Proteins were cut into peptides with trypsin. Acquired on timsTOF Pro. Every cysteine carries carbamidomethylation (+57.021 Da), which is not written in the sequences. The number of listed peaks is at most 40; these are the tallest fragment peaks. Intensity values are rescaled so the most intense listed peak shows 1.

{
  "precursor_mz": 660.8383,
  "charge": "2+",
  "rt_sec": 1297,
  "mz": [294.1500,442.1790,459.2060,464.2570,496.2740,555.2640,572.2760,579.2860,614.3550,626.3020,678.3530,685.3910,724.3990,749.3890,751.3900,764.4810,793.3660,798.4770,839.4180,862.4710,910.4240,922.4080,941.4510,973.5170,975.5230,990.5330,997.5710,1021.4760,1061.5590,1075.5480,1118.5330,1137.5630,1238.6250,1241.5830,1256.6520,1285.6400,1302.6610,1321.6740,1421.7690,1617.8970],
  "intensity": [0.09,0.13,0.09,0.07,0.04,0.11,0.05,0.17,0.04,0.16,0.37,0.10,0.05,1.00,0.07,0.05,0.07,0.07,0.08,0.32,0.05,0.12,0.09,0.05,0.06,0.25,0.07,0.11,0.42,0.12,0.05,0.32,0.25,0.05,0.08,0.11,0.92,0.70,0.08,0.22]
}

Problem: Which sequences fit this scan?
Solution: QMAQIAVDAVM(+15.99)K
Est. probability: 0.99

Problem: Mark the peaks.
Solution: {"749.3890": "y7", "1061.5590": "y10", "678.3530": "y6", "862.4710": "y8", "990.5330": "y9", "579.2860": "y5", "626.3020": "b6-NH3", "442.1790": "b4-NH3", "555.2640": "b5-NH3", "685.3910": "y7-CH4SO", "459.2060": "b4", "294.1500": "y2", "839.4180": "b8-H2O", "798.4770": "y8-CH4SO", "997.5710": "y10-CH4SO", "464.2570": "y4", "973.5170": "y9-NH3", "614.3550": "y6-CH4SO"}

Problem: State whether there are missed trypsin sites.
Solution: Missed cleavages: none.

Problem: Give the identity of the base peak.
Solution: The annotation at m/z 749.3890 is y7, which stands for the last 7 residues (AVDAVMK), charge 1+.

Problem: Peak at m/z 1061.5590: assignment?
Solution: The ion y10 accounts for m/z 1061.5590: the last 10 residues (AQIAVDAVMK), charge 1+.